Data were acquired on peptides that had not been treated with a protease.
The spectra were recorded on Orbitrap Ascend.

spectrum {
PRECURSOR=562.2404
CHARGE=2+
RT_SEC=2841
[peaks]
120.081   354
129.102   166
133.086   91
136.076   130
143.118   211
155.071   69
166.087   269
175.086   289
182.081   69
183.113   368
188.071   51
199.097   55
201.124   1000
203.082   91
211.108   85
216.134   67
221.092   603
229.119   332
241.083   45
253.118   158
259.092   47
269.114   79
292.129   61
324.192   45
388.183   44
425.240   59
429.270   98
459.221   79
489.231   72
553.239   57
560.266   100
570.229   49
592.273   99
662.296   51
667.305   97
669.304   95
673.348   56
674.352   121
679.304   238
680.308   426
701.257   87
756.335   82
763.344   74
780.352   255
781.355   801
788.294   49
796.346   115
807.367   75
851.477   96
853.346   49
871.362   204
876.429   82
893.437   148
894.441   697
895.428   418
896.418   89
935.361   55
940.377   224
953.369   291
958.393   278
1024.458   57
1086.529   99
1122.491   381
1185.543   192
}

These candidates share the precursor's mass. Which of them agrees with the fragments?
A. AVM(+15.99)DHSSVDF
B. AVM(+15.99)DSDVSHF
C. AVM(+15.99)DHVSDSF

Chosen: C (AVM(+15.99)DHVSDSF). How many b and y ions does each candidate match? 4 for A, 3 for B and 8 for C.

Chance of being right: 0.99
Labelled peaks:
* 120.081 = imm F
* 953.369 = y8+
* 958.393 = b9+
* 166.087 = y1+
* 940.377 = b9-H2O+
* 143.118 = a2+
* 871.362 = b8+
* 253.118 = y2+
* 669.304 = b6+
* 756.335 = b7+
* 807.367 = b8-CH4SO+
* 553.239 = precursor-H2O++
* 935.361 = y8-H2O+
* 570.229 = b5+
* 853.346 = b8-H2O+